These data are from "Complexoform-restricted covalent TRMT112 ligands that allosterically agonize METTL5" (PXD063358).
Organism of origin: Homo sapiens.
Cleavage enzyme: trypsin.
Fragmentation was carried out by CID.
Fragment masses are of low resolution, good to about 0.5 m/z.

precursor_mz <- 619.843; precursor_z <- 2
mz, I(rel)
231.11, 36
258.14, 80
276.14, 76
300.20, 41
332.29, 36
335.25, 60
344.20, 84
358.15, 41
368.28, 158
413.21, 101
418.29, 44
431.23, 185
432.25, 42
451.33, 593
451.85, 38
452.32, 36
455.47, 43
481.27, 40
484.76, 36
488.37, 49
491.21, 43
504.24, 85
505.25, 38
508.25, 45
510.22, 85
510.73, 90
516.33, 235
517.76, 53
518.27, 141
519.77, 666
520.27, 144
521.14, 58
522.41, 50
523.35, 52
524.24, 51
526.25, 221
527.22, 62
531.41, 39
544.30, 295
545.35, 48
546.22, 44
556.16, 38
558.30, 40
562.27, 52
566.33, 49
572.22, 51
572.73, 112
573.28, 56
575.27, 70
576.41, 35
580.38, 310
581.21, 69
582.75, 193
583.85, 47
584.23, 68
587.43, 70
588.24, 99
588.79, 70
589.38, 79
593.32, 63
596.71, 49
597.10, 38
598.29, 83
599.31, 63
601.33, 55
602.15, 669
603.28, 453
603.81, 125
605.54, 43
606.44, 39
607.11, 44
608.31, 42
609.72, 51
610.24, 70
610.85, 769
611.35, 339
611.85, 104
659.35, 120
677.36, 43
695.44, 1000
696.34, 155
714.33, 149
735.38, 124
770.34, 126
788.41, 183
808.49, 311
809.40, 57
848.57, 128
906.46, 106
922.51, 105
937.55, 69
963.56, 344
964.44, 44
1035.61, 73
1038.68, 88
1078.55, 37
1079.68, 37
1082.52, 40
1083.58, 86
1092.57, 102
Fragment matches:
413.21 → b4-H2O
431.23 → b4
432.25 → b4 isotope
451.33 → y1
516.33 → a5
519.77 → y6^2
526.25 → b5-H2O
527.22 → b5-H2O isotope
544.30 → b5
545.35 → b5 isotope
580.38 → y2
581.21 → y2 isotope
610.85 → p-H2O^2
659.35 → b6
677.36 → y3-H2O
695.44 → y3
696.34 → y3 isotope
770.34 → b7-H2O
788.41 → b7
808.49 → y4
809.40 → y4 isotope
937.55 → y5
1038.68 → y6
Top candidate: TVTEIDEK(+304.21), 0.99
Modified residues: a TMTpro tag on K8 | Formula: C47[13C]7H92N10[15N]2O20 | Monoisotopic mass: 1237.6726 Da | Matched intensity: 46% | Bond coverage: 6 of 7 | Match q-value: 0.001 | Organism: Homo sapiens | Stretches of unproven order: T1-V2